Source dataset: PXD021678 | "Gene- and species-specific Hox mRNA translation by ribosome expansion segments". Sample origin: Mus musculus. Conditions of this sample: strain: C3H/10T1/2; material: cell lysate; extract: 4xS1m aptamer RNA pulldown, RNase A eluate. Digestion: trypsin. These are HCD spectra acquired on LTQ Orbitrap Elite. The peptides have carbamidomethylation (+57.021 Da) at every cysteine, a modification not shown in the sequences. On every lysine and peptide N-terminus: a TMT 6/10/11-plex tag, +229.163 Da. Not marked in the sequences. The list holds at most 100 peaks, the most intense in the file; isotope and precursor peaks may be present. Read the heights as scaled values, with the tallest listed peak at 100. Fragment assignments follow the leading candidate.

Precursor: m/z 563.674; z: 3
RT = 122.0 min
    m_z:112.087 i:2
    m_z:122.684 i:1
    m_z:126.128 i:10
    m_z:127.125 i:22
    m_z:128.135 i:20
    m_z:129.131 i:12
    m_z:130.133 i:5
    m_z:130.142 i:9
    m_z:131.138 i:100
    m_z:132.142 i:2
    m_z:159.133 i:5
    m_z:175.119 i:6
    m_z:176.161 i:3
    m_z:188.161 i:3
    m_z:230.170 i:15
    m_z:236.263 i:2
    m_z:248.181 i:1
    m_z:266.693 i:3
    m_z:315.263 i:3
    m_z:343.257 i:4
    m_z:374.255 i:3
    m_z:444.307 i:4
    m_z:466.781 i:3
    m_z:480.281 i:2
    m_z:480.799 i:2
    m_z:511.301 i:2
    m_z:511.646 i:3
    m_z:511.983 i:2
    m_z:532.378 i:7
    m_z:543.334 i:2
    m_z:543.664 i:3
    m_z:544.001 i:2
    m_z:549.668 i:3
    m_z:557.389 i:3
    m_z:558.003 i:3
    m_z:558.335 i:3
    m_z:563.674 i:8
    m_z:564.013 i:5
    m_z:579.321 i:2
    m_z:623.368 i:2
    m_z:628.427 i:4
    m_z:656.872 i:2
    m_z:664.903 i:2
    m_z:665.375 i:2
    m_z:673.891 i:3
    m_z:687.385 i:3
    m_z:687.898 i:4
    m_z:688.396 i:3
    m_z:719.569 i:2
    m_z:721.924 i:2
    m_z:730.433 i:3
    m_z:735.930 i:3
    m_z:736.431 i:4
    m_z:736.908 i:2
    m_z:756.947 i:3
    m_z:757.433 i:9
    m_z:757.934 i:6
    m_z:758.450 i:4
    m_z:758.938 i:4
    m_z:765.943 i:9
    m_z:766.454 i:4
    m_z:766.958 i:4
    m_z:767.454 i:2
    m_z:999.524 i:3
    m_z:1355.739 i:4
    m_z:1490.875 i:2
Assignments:
- 175.119: y1
- 532.378: y2
- 266.693: y2^2
- 466.781: y5^2
- 623.368: y8^2
- 673.891: y9^2
- 343.257: b1
- 444.307: b2
- 557.389: b3
- 628.427: b4
- 579.321: b8^2
- 665.375: y9-17^2
- 315.263: a1
- 558.003: prec-17^3
- 563.674: prec^3
- 112.087: Imm-R-17
- 230.170: tag ion
- 126.128: tag reporter
- 127.125: tag reporter
- 128.135: tag reporter
- 129.131: tag reporter
- 130.133: tag reporter
- 130.142: tag reporter
- 131.138: tag reporter
- 132.142: tag reporter isotope
- 558.335: prec-17^3 isotope
- 564.013: prec^3 isotope
Best match: LTIAEERDKR, confident, 99%
Modifications: only the fixed ones | Chemical formula: C67[13C]8H131N19[15N]2O22 | Intensity explained: 68% | Cleavages seen: 7 of 9 | Neutral mass: 1688.000 Da